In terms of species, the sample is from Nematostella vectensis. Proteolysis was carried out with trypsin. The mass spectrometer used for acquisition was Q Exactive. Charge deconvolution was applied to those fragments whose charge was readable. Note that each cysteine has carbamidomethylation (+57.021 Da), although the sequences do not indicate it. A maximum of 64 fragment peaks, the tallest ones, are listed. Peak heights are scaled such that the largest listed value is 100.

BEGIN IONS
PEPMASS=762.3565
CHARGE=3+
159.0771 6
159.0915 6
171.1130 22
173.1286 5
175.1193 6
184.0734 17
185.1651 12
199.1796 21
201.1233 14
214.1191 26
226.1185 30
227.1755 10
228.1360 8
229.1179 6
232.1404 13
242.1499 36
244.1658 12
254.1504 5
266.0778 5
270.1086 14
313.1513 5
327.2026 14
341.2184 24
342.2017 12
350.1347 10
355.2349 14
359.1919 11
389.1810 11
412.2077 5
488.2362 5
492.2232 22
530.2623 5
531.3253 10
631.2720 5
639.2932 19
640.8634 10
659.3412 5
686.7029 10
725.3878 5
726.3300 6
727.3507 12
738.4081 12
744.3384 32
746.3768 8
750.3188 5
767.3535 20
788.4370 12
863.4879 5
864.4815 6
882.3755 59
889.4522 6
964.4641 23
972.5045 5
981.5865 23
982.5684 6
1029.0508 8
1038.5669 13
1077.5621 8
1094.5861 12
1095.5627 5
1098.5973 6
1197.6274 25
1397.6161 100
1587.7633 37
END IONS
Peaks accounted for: y1 +R = 175.12, y2 +G = 232.14, y4 +ME = 492.22, y5 +F = 639.29, y6 +Q = 767.35, y7 +D = 882.38, y12 = 1397.62, b2 +LL = 227.18, b3 +D = 342.20, y6-NH3 = 750.32, a2 = 199.18, int PGD = 270.11, int SPQ = 313.15, int DAY = 350.13, int PGDFVD = 631.27
Match: LLDAYSPQPGDFVDQFMEGR, high
PTMs: none; Theoretical neutral mass: 2284.0470 Da; Precursor error: +0.3 ppm; From protein: Nuclear pore complex protein Nup205 (NEMVEDRAFT_v1g137206, A7SXW2); Neutral mass: 2284.048 Da; Residues whose order the peaks leave open: A4-Q8, P9-V13, M17-E18